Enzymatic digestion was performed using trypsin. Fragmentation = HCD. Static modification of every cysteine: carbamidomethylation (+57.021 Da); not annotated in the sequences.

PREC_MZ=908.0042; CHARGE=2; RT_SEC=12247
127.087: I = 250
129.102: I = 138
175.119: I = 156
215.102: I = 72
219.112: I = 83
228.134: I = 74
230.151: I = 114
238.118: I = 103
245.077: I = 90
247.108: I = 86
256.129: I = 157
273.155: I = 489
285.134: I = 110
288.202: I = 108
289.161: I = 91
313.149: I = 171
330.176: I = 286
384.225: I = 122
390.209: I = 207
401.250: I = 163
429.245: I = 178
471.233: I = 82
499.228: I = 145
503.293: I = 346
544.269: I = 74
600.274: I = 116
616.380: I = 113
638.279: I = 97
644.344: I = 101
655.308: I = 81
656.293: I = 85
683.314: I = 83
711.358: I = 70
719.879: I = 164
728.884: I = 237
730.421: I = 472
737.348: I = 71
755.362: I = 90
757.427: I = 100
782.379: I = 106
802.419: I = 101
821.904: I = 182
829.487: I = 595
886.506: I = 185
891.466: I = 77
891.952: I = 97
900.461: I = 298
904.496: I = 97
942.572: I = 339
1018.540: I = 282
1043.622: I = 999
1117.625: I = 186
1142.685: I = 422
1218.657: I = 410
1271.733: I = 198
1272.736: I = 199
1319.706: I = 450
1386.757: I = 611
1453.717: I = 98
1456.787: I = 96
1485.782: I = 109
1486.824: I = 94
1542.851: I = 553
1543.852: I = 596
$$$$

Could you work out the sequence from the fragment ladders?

The neutral mass of the precursor (m/z 908.0042, 2+) is 1813.994 Da.

In the y series, reading runs from the C-terminus and begins at water plus a proton (19.018):
y1 175.119: +156.101 = R
y2 289.161: +114.042 = N
y3 390.209: +101.048 = T
y4 503.293: +113.084 = L/I
y5 616.380: +113.087 = L/I
y6 730.421: +114.041 = N
y7 829.487: +99.066 = V
y8 942.572: +113.085 = L/I
y9 1043.622: +101.050 = T
y10 1142.685: +99.063 = V
y11 1271.733: +129.048 = E
y12 1386.757: +115.024 = D
y 1542.851: +156.094 = a gap that could be R, or G + V
Spacing between the final y ion and MH+: 272.15 = an unassigned stretch

The b series is read from the N-terminus and starts from a proton (1.007):
b 273.155: +272.148 = an unassigned stretch
b 330.176: +57.021 = G
b 429.245: +99.069 = V
b 544.269: +115.024 = D

What the steps support is (272.148 Da)GVDEVTLVNLLTNR; they leave the rest open. Each L may be isoleucine.

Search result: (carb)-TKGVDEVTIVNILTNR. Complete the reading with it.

272.148 Da is (carb)-TK, whose residues add up to 272.148.
Total: 1813.990 Da calculated, 1813.994 Da from the precursor.

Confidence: 99%
Annotated peaks:
* 175.119 = y1
* 289.161 = y2
* 390.209 = y3
* 503.293 = y4
* 616.380 = y5
* 730.421 = y6
* 829.487 = y7
* 942.572 = y8
* 1043.622 = y9
* 1142.685 = y10
* 1271.733 = y11
* 1386.757 = y12
* 1542.851 = y14
* 273.155 = b2
* 330.176 = b3
* 429.245 = b4
* 544.269 = b5
* 256.129 = b2-NH3
* 313.149 = b3-NH3
* 655.308 = b6-H2O
* 656.293 = b6-NH3
* 755.362 = b7-NH3
* 401.250 = a4
* 215.102 = internal VD
* 228.134 = internal NI
* 245.077 = internal DE
* 1272.736 = y11 13C
* 1543.852 = y14 13C